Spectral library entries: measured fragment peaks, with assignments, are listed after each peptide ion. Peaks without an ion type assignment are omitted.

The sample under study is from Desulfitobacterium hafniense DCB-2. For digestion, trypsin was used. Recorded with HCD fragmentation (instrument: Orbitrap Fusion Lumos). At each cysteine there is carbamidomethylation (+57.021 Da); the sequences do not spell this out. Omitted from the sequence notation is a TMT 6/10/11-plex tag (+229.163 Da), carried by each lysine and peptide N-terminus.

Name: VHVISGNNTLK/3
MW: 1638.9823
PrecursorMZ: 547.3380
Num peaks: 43
110.072 5 H immonium
145.062 2 internal-SG
172.073 1 internal-GN
188.105 1 internal-NT-CO
201.125 2 internal-IS
209.142 3 internal-HV-CO
216.100 2 internal-NT
229.095 2 internal-NN
230.173 25 cleaved tag
233.655 20 b2 2+
237.137 3 internal-HV
259.106 2 internal-SGN
283.190 12 b3 2+
301.247 10 a1
329.242 30 b1
339.733 3 b4 2+
359.253 1 y1-NH3
374.244 3 b5-H2O 2+
376.280 54 y1
383.249 3 b5 2+
402.755 2 b6-H2O 2+
411.760 3 b6 2+
438.308 10 a2
466.303 100 b2
468.783 2 b7 2+
489.366 33 y2
537.378 9 a3
565.373 37 b3
572.404 2 y3-H2O
590.415 11 y3
650.463 1 a4
678.458 8 b4
687.433 2 y4-NH3
704.459 4 y4
747.481 1 b5-H2O
765.491 2 b5
818.503 1 y5
822.513 1 b6
858.499 2 y6-NH3
875.525 2 y6
936.558 2 b7
945.532 4 y7-NH3
962.558 3 y7
Estimated confidence: very high, 99%

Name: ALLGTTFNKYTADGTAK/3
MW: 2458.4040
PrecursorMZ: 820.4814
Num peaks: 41
230.171 100 cleaved tag
273.214 20 a1
301.209 52 b1
376.278 22 y1
386.299 13 a2
414.294 49 b2
447.316 12 y2
499.384 7 a3
527.379 24 b3
548.365 5 y3
584.401 16 b4
605.386 57 y4
657.454 4 a5
685.449 10 b5
702.939 12 b9 2+
706.916 5 y9 2+
720.414 13 y5
763.938 4 y10 2+
768.487 5 b6-H2O
784.471 6 b10 2+
786.497 9 b6
791.451 18 y6
814.809 5 prec-NH3 3+
834.996 5 b11 2+
837.472 4 y11 2+
887.997 3 y12 2+
892.500 21 y7
905.571 5 a7
915.557 4 b7-H2O
928.027 15 b13 2+
933.567 6 b7
938.520 3 y13 2+
956.540 3 b14 2+
967.031 12 y14 2+
1023.573 8 y15 2+
1042.578 3 b16 2+
1047.610 10 b8
1055.564 19 y8
1080.117 5 y16 2+
1412.820 3 y9
1413.818 4 y9 M+1
Estimated confidence: very high, 99%